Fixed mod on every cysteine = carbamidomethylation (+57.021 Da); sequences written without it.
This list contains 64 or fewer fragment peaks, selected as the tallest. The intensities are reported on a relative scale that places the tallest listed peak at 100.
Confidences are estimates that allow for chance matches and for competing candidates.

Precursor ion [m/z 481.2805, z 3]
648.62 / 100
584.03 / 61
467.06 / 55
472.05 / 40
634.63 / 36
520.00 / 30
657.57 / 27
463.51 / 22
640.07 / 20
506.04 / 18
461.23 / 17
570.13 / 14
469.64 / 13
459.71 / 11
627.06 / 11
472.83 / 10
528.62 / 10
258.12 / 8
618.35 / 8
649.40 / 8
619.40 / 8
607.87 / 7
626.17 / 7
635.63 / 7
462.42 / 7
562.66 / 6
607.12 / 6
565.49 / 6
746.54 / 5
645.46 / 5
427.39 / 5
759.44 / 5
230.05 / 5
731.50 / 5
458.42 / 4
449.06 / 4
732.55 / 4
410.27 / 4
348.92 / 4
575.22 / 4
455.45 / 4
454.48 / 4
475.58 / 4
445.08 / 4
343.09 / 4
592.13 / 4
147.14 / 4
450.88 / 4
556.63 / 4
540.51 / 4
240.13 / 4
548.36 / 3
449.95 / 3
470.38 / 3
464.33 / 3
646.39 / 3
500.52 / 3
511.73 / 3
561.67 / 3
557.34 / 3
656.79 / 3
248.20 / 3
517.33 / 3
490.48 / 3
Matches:
#1 (+43.01)-LRNLRTGAIQEK (prob. 85%)
Mods: carbamylation on the N-terminus; Formula: C60H108N22O19; Share of listed intensity explained: 33%; Backbone bonds with an ion: 7 of 11; Observed mass: 1440.820 Da; Order not fixed by the main ion series: L1-N3, L4-R5, G7-A8
Ion assignments: y1 at 147.14; y4 at 517.33; y6 at 645.46; y7 at 746.54; b3 at 427.39; b8 2+ at 463.51; b9 2+ at 520.00; b10 2+ at 584.03; b11 2+ at 648.62

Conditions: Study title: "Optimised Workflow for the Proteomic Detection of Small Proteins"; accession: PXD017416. Sampled organism(s): Bacillus subtilis subsp. subtilis str. 168. Recorded for this sample: strain: 168 trp+; material: cells; extract: Lys-C digest; method: LTQ Orbitrap Elite, CID. For these spectra the fragmentation method was CID. Fragment tolerance: 0.5 m/z.